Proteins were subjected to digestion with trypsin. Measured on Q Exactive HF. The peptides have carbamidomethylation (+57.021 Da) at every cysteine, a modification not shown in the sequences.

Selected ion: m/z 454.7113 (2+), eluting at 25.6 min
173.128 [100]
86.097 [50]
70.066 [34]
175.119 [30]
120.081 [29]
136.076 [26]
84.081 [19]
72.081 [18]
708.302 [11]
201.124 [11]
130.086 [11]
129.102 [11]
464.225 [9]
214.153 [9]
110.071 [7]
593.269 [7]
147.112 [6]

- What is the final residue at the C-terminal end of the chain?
  Arginine, symbol R.

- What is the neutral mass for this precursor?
  907.408 Da, i.e. (m/z − 1.00728) × 2.

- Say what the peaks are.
  175.12 y1 | 464.23 y4 | 593.27 y5 | 708.30 y6 | 201.12 b2 | 173.13 a2 | 86.10 Imm-L/I

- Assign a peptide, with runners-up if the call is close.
  SLDEMASR
Reliability: 98%
Alternatives: n/a

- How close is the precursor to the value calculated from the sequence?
  The calculated m/z comes out at 454.7107, for an error of +1.2 ppm.

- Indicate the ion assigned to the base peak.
  m/z 173.128 is identified as a2, representing the first 2 residues (SL), charge 1+, minus CO.